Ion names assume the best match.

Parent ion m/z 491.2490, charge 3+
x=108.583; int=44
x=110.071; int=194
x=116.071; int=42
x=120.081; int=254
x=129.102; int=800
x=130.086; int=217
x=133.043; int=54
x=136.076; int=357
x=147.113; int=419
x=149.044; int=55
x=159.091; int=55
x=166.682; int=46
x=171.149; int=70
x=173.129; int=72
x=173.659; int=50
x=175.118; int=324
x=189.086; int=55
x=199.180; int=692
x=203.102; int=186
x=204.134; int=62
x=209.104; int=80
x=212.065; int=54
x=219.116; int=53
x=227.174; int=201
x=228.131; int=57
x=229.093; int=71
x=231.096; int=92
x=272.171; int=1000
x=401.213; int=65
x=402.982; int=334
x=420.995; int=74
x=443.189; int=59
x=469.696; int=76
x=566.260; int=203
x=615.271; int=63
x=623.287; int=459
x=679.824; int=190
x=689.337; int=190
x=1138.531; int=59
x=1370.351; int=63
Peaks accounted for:
y2+: 272.17
a2+: 199.18
y10++: 623.29
y1+: 175.12
y9++: 566.26
b2+: 227.17
y11++: 679.82
y5+: 689.34
internal NN: 229.09
y3+: 401.21
internal NDNV: 443.19
internal LN: 228.13
Imm-C(cam): 133.04
Best match: ILNNDNVC[Carbamidomethyl]KEPR, probability 0.99
Theoretical neutral mass: 1470.7249 Da | Mass error: +0.2 ppm | Protein: Non-specific serine/threonine protein kinase (TRIADDRAFT_27989, B3S191) | Location: 69-80 | Residues the ladder does not order: N4-V7, C8-K9

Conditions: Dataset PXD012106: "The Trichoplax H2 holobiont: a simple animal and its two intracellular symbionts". Source organism: Trichoplax sp. H2. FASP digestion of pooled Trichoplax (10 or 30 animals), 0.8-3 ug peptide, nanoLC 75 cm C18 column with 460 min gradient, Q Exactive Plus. Conditions of this sample: material: whole animals. Proteins were digested with trypsin. The spectra were recorded with HCD fragmentation.